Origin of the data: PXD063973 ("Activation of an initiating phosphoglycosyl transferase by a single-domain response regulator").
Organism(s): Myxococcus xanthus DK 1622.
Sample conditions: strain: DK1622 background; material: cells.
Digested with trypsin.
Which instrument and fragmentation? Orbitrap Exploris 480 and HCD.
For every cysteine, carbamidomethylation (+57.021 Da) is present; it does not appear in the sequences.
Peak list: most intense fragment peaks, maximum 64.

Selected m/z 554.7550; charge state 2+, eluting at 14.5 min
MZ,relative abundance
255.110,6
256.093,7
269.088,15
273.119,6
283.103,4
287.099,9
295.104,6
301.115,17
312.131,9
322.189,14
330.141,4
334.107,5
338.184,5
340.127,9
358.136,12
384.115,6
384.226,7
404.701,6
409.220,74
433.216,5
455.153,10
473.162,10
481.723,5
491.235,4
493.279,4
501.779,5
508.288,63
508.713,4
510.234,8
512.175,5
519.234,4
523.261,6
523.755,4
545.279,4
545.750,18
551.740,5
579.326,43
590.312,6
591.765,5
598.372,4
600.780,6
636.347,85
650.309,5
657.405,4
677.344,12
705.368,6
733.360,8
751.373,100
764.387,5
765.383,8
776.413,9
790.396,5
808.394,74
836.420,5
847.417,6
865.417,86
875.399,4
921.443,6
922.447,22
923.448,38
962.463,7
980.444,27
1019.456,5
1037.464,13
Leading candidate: AGDGGN[Deamidated]GAVSFR (0.99)
Mass error: +0.9 ppm | Explained intensity: 73% | Bond coverage: 10 of 11 | Order taken from the database: F11-R12
Assignments: y7 751.373, y9 865.417, y6 636.347, y8 808.394, y3 409.220, y4 508.288, y5 579.326, y10 980.444, precursor-H2O++ 545.750, b4 301.115, y2 322.189, y11 1037.464, b5 358.136, b6 473.162, b6-H2O 455.153, b5-H2O 340.127, internal GDGG 287.099, y11-H2O++ 510.234, y7-H2O 733.360, a4 273.119, y8++ 404.701, y9++ 433.216, b7-H2O 512.175, y11-H2O 1019.456, y10-H2O++ 481.723, y11++ 519.234, a5 330.141, b4-H2O 283.103